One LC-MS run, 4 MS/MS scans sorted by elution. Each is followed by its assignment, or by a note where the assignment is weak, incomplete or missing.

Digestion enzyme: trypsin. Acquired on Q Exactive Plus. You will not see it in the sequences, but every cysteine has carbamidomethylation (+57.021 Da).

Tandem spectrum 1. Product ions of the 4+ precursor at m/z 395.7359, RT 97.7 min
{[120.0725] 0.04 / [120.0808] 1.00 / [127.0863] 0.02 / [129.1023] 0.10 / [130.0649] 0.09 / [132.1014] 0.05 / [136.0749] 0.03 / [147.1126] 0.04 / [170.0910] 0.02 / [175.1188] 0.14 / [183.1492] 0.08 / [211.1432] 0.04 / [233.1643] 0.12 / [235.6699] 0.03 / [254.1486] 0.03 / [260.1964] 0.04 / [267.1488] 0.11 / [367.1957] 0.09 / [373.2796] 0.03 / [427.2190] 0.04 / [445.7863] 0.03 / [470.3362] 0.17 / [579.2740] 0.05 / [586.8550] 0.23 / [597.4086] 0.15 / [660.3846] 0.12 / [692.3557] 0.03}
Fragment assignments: 175.1188 = y1+, 597.4086 = y5+, 445.7863 = y7++, 586.8550 = y10++, 660.3846 = y11++, 233.1643 = a2+, 120.0808 = immonium F
Suggested sequence: LFFGPQHRPVILR
Probability: 0.85
Next best: none
Matched intensity: 61%
Precursor neutral mass: 1578.914 Da
Order taken from the database: L1-F2, G4-Q6, H7-R8, P9-L12

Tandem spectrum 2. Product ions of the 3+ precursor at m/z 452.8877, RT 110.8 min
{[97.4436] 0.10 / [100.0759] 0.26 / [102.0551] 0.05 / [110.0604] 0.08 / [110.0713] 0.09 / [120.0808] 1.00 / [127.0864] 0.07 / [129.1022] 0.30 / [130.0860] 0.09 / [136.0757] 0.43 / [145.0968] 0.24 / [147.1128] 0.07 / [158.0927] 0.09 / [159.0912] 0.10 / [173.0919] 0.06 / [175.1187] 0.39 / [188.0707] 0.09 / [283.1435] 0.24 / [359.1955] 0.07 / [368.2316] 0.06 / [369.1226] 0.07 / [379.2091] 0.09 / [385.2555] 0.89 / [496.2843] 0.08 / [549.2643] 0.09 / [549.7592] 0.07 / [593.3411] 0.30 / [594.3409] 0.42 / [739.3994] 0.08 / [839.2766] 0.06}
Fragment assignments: nothing assigned
Suggested sequence: none found
Precursor neutral mass: 1355.641 Da

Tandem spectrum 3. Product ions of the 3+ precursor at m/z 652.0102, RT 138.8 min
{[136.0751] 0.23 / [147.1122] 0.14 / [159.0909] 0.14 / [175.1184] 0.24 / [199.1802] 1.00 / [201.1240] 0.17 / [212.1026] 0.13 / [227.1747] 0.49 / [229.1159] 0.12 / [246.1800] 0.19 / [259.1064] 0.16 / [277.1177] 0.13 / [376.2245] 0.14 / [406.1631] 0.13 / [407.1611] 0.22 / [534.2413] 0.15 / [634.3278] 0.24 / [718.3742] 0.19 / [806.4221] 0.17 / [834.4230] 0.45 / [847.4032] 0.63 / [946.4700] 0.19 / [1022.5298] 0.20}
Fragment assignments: 175.1184 = y1+, 534.2413 = y4+, 847.4032 = y7+, 946.4700 = y8+, 227.1747 = b2+, 199.1802 = a2+, 201.1240 = int. VE-CO, 229.1159 = int. VE, 136.0751 = immonium Y
Suggested sequence: LLLFDYDKVELANMNR
Probability: 0.90
Next best: none
Matched intensity: 55%
Precursor neutral mass: 1953.009 Da
Order taken from the database: L3-K8, E10-A12, N13-N15

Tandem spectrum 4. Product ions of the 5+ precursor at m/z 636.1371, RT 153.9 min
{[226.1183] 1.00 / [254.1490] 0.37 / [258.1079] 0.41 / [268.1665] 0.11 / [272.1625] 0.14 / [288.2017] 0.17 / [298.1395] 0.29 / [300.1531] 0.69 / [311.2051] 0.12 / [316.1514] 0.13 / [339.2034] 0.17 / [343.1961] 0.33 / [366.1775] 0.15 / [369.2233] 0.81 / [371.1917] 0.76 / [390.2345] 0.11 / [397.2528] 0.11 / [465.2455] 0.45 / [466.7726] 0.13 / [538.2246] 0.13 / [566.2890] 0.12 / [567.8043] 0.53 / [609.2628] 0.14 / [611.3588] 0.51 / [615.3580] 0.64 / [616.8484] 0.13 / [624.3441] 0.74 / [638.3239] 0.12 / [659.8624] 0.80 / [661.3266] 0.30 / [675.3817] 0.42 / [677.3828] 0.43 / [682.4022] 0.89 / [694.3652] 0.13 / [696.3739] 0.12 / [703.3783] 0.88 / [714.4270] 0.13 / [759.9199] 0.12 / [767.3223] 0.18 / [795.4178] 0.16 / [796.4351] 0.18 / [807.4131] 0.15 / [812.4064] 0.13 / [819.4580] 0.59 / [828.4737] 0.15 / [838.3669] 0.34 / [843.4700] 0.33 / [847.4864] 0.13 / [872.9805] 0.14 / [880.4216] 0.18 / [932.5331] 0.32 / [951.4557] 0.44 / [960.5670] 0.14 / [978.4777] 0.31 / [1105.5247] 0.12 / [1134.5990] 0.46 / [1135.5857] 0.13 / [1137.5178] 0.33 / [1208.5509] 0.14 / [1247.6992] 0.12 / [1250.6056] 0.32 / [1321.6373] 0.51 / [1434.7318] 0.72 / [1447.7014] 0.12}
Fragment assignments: nothing assigned
Suggested sequence: unassigned
Precursor neutral mass: 3175.649 Da
Some peaks fit a peptide that may have been co-isolated: DSITTWEILAVSLSDKK, 3+, precursor 636.01. Ions: 316.1514 = b3+, 390.2345 = y3+, 677.3828 = y6+, 847.4864 = y8+, 960.5670 = y9+